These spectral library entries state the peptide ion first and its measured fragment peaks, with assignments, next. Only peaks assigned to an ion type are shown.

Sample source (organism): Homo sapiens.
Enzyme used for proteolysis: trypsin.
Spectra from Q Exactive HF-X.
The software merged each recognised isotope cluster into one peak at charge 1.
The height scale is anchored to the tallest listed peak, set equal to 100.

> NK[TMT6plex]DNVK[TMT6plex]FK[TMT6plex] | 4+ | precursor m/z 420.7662
120.081 7 imm. F
230.171 100 intact tag
376.277 36 y_1
440.806 15 y_3++
472.310 10 b_2
490.341 4 y_4++
523.345 10 y_2
587.336 6 b_3
Estimated confidence: very strong

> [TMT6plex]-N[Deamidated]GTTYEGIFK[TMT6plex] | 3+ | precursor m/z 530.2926
102.055 15 imm. E
120.081 31 imm. F
136.076 67 imm. Y
187.072 5 internal-EG
230.171 48 intact tag
293.114 5 internal-YE
345.198 41 b_1
376.277 60 y_1
402.220 4 b_2
485.257 4 b_3-H2O
503.268 11 b_3
523.346 100 y_2
576.319 11 a_4
586.305 26 b_4-H2O
604.316 35 b_4
636.430 4 y_3
693.452 16 y_4
739.385 14 a_5
767.380 18 b_5
896.423 5 b_6
953.444 9 b_7
Estimated confidence: very strong